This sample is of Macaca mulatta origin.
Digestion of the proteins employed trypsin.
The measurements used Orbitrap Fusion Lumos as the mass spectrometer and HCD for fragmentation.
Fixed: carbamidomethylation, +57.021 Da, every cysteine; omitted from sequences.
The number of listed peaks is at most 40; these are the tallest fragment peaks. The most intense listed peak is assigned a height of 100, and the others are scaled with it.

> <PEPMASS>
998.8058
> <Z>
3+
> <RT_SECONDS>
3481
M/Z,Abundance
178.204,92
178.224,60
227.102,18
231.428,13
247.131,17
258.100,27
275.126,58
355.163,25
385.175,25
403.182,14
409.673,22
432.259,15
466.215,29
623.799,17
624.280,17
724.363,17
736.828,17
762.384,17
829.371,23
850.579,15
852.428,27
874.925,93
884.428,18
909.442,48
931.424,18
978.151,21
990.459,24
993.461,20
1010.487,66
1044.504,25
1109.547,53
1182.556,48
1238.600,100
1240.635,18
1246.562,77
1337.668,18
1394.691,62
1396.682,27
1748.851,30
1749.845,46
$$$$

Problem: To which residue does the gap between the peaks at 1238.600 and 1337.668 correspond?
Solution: Gap: 99.068 | Match: valine (V) | Residue mass: 99.068

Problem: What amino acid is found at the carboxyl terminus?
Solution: The residue is lysine (K).

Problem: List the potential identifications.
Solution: HHQGPM(ox)NLLSDPEQGVEVTGQYEREK - secure, 99%

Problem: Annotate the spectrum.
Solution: y3 (432.259), y5 (724.363), y6 (852.428), y7 (909.442), y8 (1010.487), y9 (1109.547), y10 (1238.600), y11 (1337.668), y12 (1394.691), y15 (1748.851), y15++ (874.925), b2 (275.126), b3 (403.182), b7++ (409.673), b8 (931.424), b8++ (466.215), b9 (1044.504), b11 (1246.562), b13++ (736.828), b15++ (829.371), y8-NH3 (993.461), b3-H2O (385.175), a2 (247.131), int PE (227.102), int PEQ (355.163), y15 isotope (1749.845)